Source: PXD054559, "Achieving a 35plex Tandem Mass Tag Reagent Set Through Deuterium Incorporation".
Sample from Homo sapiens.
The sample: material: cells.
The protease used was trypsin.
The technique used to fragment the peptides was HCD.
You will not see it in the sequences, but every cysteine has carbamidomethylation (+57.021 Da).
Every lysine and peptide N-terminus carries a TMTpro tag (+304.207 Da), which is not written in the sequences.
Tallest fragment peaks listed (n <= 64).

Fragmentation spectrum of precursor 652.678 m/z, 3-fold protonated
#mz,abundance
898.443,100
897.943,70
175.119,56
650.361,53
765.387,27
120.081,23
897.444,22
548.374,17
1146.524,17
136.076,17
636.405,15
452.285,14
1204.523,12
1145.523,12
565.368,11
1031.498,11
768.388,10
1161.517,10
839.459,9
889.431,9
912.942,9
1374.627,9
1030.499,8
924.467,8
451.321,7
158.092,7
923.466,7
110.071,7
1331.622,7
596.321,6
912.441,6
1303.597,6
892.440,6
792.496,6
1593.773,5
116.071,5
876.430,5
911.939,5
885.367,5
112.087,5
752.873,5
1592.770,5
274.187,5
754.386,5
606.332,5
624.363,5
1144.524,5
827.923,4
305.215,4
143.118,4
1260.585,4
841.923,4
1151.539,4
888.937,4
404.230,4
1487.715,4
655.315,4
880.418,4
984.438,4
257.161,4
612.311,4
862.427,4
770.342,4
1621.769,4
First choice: FIAVGYVDDTQFVR with a sodium ion in place of a proton (+21.982 Da) (unlocalised), very likely, 90%
Observed mass: 1955.012 Da
Annotated peaks: y1 (175.119) | y2 (274.187) | y5 (650.361) | y6 (765.387) | y13^2+ (752.873) | b1 (452.285) | b2 (565.368) | b3 (636.405) | b5 (792.496) | y1-NH3 (158.092) | y2-NH3 (257.161) | y3-NH3 (404.230) | y7-NH3 (885.367) | y8-NH3 (984.438) | y9-H2O (1146.524) | y10-NH3 (1204.523) | y11-NH3 (1303.597) | y12-NH3 (1374.627) | y13-NH3 (1487.715) | imm R-NH3 (112.087) | imm F (120.081) | imm Y (136.076) | whole tag (305.215)